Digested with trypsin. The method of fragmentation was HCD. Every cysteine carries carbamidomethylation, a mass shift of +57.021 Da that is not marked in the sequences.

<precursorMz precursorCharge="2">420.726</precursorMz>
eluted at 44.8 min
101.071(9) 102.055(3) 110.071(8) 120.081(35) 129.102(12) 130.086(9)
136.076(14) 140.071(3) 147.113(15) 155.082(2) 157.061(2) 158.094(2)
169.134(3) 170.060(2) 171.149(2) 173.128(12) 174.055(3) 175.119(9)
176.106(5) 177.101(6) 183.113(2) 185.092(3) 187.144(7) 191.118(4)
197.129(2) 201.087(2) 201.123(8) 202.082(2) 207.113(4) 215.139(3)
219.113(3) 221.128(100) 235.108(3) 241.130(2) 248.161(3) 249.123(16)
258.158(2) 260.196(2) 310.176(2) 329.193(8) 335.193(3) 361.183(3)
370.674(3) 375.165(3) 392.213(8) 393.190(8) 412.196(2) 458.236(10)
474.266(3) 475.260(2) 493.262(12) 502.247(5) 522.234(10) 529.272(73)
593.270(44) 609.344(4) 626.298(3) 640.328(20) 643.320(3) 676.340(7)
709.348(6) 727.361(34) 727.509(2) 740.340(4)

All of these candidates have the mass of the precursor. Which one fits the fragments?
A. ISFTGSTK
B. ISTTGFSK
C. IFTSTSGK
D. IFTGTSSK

Choice A, ISFTGSTK.

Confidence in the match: confident
Annotated peaks: 120.081 [imm F]; 727.361 [y7]; 640.328 [y6]; 147.113 [y1]; 129.102 [y1-H2O]; 493.262 [y5]; 173.128 [a2]; 130.086 [y1-NH3]; 201.123 [b2]; 392.213 [y4]; 709.348 [y7-H2O]; 248.161 [y2]; 335.193 [y3]; 183.113 [b2-H2O]